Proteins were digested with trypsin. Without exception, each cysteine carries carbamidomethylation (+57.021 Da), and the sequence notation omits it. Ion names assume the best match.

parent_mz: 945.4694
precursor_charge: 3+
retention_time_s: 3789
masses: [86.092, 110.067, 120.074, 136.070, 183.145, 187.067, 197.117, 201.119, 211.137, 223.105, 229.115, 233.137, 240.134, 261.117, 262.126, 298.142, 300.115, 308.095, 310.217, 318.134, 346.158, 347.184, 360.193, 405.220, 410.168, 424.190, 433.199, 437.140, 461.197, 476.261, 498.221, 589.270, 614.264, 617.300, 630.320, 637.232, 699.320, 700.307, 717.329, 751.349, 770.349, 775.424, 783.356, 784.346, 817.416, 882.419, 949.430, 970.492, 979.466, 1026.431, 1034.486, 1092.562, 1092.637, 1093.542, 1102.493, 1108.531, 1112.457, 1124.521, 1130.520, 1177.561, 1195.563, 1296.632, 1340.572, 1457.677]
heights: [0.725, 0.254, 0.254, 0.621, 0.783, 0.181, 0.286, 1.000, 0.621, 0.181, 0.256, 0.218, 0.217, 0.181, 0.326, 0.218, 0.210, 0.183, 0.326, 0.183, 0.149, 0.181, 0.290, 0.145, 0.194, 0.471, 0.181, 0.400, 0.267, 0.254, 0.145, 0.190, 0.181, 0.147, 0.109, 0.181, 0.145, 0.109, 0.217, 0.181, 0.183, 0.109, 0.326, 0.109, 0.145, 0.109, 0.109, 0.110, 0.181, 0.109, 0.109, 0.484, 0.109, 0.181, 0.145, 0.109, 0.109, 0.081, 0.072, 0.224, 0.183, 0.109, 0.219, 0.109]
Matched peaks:
347.184 y3 +AEK
476.261 y4 +E
783.356 y6 +FC
882.419 y7 +V
1092.562 y9 +PL
229.115 b2 +DI
979.466 b8
1108.531 b9 +E
1195.563 b10 +S
1457.677 b12 +YV
433.199 y7-NH3++
298.142 b3-H2O
461.197 b4-H2O
1177.561 b10-H2O
589.270 b10-H2O++
1340.572 b11-H2O
201.119 a2
310.217 internal PLV
784.346 y6 13C
Putative IDs:
#1 DISYYTVHESYVATIPLVFCEAEK 90%
PTMs: only the fixed ones
Chemical formula: C130H192N28O41S
Calculated mass: 2833.3520 Da
Mass error: +12.1 ppm
Intensity explained: 33%
Bonds covered: 10 of 23
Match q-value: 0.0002